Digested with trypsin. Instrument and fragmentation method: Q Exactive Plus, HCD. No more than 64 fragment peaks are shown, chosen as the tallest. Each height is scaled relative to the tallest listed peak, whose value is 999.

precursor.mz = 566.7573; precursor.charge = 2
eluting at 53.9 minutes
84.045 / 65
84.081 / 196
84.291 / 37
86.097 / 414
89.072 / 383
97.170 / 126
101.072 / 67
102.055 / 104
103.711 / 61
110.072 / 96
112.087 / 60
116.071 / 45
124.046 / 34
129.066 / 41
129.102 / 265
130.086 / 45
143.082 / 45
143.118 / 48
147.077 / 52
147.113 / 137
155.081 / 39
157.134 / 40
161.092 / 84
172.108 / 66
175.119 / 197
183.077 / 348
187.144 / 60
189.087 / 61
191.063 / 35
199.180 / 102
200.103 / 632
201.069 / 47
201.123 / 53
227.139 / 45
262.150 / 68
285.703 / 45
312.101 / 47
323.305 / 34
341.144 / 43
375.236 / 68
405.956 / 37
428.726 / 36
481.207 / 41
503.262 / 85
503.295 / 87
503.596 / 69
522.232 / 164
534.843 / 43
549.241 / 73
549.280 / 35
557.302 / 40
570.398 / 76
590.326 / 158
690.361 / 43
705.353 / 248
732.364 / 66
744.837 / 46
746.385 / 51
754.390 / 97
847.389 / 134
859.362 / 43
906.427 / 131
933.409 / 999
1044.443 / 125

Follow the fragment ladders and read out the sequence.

Converting the precursor at m/z 566.7573 (2+) to neutral mass gives 1131.500 Da.

y ladder (C-terminus first), start = water + proton (19.018):
y1 175.119: +156.101 = R
y2 262.150: +87.031 = S
y3 375.236: +113.086 = L/I
y4 503.295: +128.059 = Q
y5 590.326: +87.031 = S
y6 705.353: +115.027 = D
y7 933.409: +228.056 = C(+125.05)
Remaining mass between the last y ion and MH+: 199.10 = possibly A + Q (order not shown)

Combined: [199.10]C(+125.05)DSQLSR. These steps give only the mass of each gap. L = Leu or Ile.

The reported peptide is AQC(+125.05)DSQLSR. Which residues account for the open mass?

199.10 Da is AQ, whose residues add up to 199.096.
Its calculated mass is 1131.498 Da, and the precursor gives 1131.500.

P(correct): 99%
Peak identities:
84.045: imm(Q-17)
86.097: imm(L/I)
101.072: imm(Q)
112.087: imm(R-17)
172.108: a2
175.119: y1
183.077: b2-17
200.103: b2
201.123: internal-LS
262.150: y2
375.236: y3
503.295: y4
522.232: y8-18^2
590.326: y5
705.353: y6
933.409: y7
1044.443: y8-17